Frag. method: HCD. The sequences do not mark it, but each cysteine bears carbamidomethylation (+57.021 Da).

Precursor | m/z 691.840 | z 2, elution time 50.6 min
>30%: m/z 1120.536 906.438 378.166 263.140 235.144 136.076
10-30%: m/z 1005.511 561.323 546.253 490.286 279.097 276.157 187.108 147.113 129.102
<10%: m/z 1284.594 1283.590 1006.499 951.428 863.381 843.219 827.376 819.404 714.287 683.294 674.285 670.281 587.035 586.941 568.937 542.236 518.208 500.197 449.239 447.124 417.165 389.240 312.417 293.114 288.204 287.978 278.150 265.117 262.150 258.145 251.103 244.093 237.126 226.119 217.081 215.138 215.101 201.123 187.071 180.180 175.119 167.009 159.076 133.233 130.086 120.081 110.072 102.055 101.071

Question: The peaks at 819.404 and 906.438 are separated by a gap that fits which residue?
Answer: The gap amounts to 87.034; the matching residue is serine (S) at residue mass 87.032.

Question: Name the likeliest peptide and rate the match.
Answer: {"VYDVSEEATIEK": 0.99}

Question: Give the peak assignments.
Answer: 136.076 immonium Y, 235.144 a2, 378.166 b3, 906.438 y8, 1120.536 y10, 263.140 b2, 1005.511 y9, 187.108 internal VS, 279.097 internal YD, 147.113 y1, 490.286 y4, 276.157 y2, 561.323 y5, 129.102 y1-H2O, 546.253 b5-H2O, 819.404 y7, 102.055 immonium E, 389.240 y3, 258.145 y2-H2O, 130.086 y1-NH3, 1284.594 y11 iso1, 251.103 internal YD-CO, 1283.590 y11, 217.081 internal SE, 215.101 internal DV, 215.138 internal TI

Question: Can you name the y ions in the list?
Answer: y1, y2, y3, y4, y5, y7, y8, y9, y10 and y11.

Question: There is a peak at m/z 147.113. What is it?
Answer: That peak, m/z 147.113, is y1: the last residue (K), charge 1+.